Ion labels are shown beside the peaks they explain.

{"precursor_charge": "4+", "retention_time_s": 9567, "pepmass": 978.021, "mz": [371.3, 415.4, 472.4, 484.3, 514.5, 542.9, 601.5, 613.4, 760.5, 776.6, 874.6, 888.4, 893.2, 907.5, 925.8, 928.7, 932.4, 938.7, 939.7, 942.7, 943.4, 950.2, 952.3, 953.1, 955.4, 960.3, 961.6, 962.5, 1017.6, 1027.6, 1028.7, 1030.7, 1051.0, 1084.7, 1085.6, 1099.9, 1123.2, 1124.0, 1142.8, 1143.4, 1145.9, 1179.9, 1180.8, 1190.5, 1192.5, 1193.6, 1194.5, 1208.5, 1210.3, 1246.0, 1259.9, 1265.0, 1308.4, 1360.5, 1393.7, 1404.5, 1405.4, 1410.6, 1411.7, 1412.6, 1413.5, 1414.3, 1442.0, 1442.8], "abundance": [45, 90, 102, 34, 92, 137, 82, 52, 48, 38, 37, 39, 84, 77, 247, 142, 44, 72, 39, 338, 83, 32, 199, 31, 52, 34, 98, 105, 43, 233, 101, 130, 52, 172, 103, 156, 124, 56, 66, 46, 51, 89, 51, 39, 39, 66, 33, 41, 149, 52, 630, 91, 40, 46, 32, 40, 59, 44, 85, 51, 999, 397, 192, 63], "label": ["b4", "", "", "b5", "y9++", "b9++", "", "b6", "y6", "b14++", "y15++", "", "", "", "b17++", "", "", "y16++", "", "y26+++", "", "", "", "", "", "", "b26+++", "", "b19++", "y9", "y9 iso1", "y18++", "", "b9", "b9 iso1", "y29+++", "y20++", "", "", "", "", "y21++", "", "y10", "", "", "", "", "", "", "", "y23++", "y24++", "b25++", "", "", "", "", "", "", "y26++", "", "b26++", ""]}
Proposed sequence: (+42.01)-AAGELEGGK(+229.16)PLSGLLNALAQDTFHGYPGITEELLR (90%)
Modified residues: acetylation on the N-terminus and a TMT 6/10/11-plex tag on K9; Formula: C172[13C]4H279N44[15N]O55; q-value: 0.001; Protein's organism: Homo sapiens; Precursor neutral mass: 3908.055 Da

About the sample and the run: Taxon: Homo sapiens. Digestion enzyme: trypsin. MS2 spectra: CID, acquired on Orbitrap Fusion Lumos. The fragment scans are low resolution (about ±0.5 m/z).